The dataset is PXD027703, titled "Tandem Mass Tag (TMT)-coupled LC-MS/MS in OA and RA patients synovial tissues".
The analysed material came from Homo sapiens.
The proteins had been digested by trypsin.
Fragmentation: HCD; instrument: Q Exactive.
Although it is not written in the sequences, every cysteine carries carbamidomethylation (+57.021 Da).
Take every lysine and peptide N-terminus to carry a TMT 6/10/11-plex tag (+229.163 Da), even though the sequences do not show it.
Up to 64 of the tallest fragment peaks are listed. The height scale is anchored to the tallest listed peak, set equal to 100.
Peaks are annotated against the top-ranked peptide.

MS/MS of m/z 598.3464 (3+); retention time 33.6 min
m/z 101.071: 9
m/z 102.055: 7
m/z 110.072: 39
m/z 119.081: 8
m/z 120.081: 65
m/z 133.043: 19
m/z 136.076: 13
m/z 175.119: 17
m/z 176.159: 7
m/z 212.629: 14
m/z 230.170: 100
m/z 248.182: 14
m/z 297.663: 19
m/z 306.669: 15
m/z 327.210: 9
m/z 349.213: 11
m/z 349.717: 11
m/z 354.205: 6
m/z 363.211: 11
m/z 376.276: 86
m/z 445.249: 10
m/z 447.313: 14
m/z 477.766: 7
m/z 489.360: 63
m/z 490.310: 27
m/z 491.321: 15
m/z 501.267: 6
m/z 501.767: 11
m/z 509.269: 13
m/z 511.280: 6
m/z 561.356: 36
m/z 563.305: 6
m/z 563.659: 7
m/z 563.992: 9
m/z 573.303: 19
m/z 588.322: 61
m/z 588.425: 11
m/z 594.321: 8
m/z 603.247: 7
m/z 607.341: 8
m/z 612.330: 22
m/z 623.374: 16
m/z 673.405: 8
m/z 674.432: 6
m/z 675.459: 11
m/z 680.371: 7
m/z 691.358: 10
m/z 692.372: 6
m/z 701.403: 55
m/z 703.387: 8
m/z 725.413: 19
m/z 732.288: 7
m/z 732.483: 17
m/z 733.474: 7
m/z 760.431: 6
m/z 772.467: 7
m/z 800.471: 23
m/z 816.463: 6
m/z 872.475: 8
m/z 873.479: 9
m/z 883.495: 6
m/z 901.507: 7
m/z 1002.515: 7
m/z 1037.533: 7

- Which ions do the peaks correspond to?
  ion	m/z
y1	376.276
y2	489.360
y3	588.425
y4	675.459
y5	732.483
b4	588.322
b5	701.403
b6	800.471
a5	673.405
E immonium	102.055
C(cam) immonium	133.043
cleaved tag	230.170

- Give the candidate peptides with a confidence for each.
  TGAELVTCGSVLK
How sure: 0.99
Close rivals: none in contention

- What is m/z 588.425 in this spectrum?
  m/z: 588.425 | Ion: y3 | Description: the last 3 residues (VLK), charge 1+

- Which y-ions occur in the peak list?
  y1, y2, y3, y4 and y5.

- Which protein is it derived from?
  Stromal cell-derived factor 2-like protein 1 (SDF2L1, Q9HCN8), residues 31 to 43.